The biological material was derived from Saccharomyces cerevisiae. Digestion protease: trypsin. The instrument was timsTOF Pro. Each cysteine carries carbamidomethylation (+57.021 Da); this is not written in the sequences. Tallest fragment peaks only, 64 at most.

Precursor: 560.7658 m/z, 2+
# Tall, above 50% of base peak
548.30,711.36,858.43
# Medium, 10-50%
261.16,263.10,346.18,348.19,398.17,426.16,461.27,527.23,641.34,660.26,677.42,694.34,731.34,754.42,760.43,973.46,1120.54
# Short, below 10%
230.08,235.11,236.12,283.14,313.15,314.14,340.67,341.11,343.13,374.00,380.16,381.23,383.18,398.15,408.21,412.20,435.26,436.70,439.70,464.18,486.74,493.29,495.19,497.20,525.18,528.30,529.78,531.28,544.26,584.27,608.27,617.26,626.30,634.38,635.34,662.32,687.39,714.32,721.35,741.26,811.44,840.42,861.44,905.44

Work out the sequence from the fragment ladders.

Given a precursor m/z of 560.7658 and a charge of 2+, the neutral mass equals 1119.517 Da.

Starting from water plus a proton (19.018), the y series reads from the C-terminus:
y2 261.16: +242.14 = perhaps E + L/I, or K + N (order unknown)
y3 348.19: +87.03 = S
y4 461.27: +113.08 = L/I
y5 548.30: +87.03 = S
y6 711.36: +163.06 = Y
y7 858.43: +147.07 = F
y8 973.46: +115.03 = D
From the final y ion to the whole peptide (MH+): 147.06 = F

b ladder from the N-terminus, baseline proton = 1.007:
b2 263.10: +262.09 = perhaps D + F, or M + M (order unknown)
b 660.26: +397.16 = residues left unassigned

That gives FDFYSLS[242.14]; these steps do not settle the rest. Any L could be I.

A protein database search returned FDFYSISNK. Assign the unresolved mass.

NK weighs 242.138, for the gap of 242.14.
The whole peptide comes to 1119.524 Da, against 1119.517 measured.

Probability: 99%
Fragment annotation: {"261.16": "y2", "348.19": "y3", "461.27": "y4", "548.30": "y5", "711.36": "y6", "858.43": "y7", "973.46": "y8", "263.10": "b2", "660.26": "b5", "531.28": "y5-NH3", "694.34": "y6-NH3", "840.42": "y7-H2O", "235.11": "a2", "380.16": "int(FYS-H2O)", "398.17": "int(FYS)", "426.16": "int(DFY)"}